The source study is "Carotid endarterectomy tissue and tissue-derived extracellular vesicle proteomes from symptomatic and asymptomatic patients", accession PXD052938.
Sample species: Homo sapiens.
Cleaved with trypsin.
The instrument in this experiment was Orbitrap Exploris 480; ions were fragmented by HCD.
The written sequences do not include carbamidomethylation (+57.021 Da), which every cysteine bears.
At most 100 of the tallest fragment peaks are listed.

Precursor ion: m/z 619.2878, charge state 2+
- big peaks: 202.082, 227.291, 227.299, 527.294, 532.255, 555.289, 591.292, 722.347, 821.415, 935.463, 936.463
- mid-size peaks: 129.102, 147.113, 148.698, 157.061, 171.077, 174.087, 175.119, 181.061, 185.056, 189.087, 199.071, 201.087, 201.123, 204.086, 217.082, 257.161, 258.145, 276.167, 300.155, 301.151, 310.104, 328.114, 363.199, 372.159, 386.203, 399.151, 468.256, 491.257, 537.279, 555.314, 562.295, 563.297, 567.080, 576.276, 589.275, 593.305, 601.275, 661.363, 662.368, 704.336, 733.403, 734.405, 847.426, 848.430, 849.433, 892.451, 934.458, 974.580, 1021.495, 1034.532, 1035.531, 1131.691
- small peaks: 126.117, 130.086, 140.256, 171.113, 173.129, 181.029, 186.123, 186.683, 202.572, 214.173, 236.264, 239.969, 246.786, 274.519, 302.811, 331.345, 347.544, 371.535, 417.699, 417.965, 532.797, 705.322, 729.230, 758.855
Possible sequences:
#1 ESEAVEW[+3.9949]QQK (90%)
Theoretical neutral mass: 1236.5622 Da
Mass error: -1.0 ppm
Intensity explained: 22%
Protein's organism: Homo sapiens
Observed mass: 1236.561 Da
Identified fragments: 147.113 = y1 +K; 593.305 = y4 +W[+3.9949]QQ; 722.347 = y5 +E; 821.415 = y6 +V; 892.451 = y7 +A; 1021.495 = y8 +E; 217.082 = b2 +ES; 129.102 = y1-H2O; 130.086 = y1-NH3; 257.161 = y2-H2O; 258.145 = y2-NH3; 386.203 = y3-NH3; 576.276 = y4-NH3; 704.336 = y5-H2O; 705.322 = y5-NH3; 199.071 = b2-H2O; 328.114 = b3-H2O; 399.151 = b4-H2O; 189.087 = a2; 300.155 = int EAV